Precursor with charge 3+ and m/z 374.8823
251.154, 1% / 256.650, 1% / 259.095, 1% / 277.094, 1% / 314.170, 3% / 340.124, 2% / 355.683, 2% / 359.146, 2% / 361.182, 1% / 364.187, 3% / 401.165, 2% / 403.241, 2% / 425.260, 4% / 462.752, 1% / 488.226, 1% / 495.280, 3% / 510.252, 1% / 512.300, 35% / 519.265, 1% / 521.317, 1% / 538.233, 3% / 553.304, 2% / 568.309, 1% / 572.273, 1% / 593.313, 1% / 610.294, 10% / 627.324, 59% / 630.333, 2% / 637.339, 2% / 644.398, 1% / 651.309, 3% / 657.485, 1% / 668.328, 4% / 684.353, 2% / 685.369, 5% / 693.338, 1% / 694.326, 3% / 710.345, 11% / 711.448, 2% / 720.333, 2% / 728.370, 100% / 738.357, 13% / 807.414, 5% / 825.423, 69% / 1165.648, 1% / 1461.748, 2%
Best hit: VVVPTN[+0.9840]SHIR (near certain, 99%)
Theoretical neutral mass: 1121.6193 Da
Mass error: +5.1 ppm
Intensity explained: 82%
Residues whose order the peaks leave open: H8-R10
Marked peaks: 425.260 y3 +HIR, 512.300 y4 +S, 256.650 y4 2+, 627.324 y5 +N[+0.9840], 314.170 y5 2+, 728.370 y6 +T, 825.423 y7 +P, 462.752 y8 2+ +V, 610.294 y5-NH3, 710.345 y6-H2O, 355.683 y6-H2O 2+, 807.414 y7-H2O, 340.124 int N[+0.9840]SH, 401.165 int PTN[+0.9840]S, 651.309 int PTN[+0.9840]SHI

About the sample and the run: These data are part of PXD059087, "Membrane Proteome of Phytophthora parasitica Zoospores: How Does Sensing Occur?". Derived from Phytophthora nicotianae. Sample conditions: material: zoospore flagella membrane fraction; time: zoospore stage; medium: V8 liquid medium, then 2% water agar for 7 days, zoospores released in water; extract: membrane-enriched (Mem-PER), SDS-PAGE gel band in-gel tryptic digest. Digestion protease: trypsin. Analysis was carried out on timsTOF Pro.